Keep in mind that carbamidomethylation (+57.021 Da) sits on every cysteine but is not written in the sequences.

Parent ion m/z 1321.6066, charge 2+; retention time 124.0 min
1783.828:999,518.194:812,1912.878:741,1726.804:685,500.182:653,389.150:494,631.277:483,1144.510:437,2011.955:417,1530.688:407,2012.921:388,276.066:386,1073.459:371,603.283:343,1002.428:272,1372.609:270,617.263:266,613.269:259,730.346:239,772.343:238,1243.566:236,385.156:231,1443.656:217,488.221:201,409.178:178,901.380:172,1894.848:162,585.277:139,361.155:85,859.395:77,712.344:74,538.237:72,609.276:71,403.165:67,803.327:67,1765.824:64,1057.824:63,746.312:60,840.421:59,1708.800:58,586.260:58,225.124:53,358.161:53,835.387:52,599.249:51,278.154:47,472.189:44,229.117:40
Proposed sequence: EICDIVEGPVSAEVAATEYAEMMK
Confidence: secure, 99%
Chemical formula: C112H180N26O41S3; Theoretical neutral mass: 2641.1961 Da; Mass error: +0.9 ppm; Share of listed intensity explained: 87%; Cleavages seen: 18 of 23; Precursor neutral mass: 2641.199 Da
Fragment matches: b2-H2O = 225.124; DI internal = 229.117; CD internal = 276.066; y2 = 278.154; b3-H2O = 385.156; ICD internal = 389.150; b3 = 403.165; CDIV internal = 488.221; b4-H2O = 500.182; b4 = 518.194; y4 = 538.237; a5 = 603.283; y5 = 609.276; b5-H2O = 613.269; b5 = 631.277; b6-H2O = 712.344; b6 = 730.346; y6 = 772.343; b7 = 859.395; y7 = 901.380; y8 = 1002.428; y9 = 1073.459; y10 = 1144.510; y11 = 1243.566; y12 = 1372.609; y13 = 1443.656; y14 = 1530.688; y16-H2O = 1708.800; y16 = 1726.804; y17-H2O = 1765.824; y17 = 1783.828; y18-H2O = 1894.848; y18 = 1912.878; y19 = 2011.955

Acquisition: Digest: trypsin. The instrument was Q Exactive.